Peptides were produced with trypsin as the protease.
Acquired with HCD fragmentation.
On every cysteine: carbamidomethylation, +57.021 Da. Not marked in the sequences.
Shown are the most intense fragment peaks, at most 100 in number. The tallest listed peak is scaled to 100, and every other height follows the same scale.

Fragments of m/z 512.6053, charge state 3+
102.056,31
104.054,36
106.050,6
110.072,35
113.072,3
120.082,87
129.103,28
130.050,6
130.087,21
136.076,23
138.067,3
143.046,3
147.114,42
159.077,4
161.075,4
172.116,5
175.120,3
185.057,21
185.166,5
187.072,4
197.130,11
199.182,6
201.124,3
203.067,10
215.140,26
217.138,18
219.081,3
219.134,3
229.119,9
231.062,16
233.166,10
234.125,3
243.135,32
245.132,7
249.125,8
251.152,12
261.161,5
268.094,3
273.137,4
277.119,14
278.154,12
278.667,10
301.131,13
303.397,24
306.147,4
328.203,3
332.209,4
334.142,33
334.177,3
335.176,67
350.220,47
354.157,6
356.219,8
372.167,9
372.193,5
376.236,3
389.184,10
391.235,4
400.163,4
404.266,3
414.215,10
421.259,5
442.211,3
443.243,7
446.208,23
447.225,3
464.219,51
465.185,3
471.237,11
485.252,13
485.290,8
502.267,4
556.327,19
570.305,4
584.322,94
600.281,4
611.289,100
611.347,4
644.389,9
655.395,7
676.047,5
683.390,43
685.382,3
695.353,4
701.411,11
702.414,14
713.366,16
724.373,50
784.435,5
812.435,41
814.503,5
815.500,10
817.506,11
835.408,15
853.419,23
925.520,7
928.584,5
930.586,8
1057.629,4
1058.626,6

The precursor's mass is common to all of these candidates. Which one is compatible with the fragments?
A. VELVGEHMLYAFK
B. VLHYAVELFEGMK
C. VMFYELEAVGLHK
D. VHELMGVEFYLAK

B, VLHYAVELFEGMK.

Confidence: firm, 99%
Fragment assignments: y1 (147.114); y2 (278.154); y3 (335.176); y4 (464.219); y5 (611.289); y5 2+ (306.147); y6 (724.373); y7 (853.419); b3 (350.220); b5 (584.322); b6 (683.390); b7 (812.435); b8 (925.520); b12 2+ (695.353); y1-H2O (129.103); y1-NH3 (130.087); y4-H2O (446.208); y7-H2O (835.408); b3-H2O (332.209); a2 (185.166); a5 (556.327); a6 (655.395); a7 (784.435); EG-CO internal (159.077); EG internal (187.072); VE-CO internal (201.124); EL-CO internal (215.140); VE internal (229.119); LF-CO internal (233.166); EL internal (243.135); FE-CO internal (249.125); LH internal (251.152); LF internal (261.161); HY-CO internal (273.137); FE internal (277.119); HY internal (301.131); FEG internal (334.142); YAV internal (334.177); HYA internal (372.167); LHY internal (414.215); LFEG internal (447.225); FEGM internal (465.185); HYAV internal (471.237); LHYA internal (485.252); Imm-E (102.056); Imm-M (104.054); Imm-H (110.072); Imm-F (120.082); Imm-Y (136.076)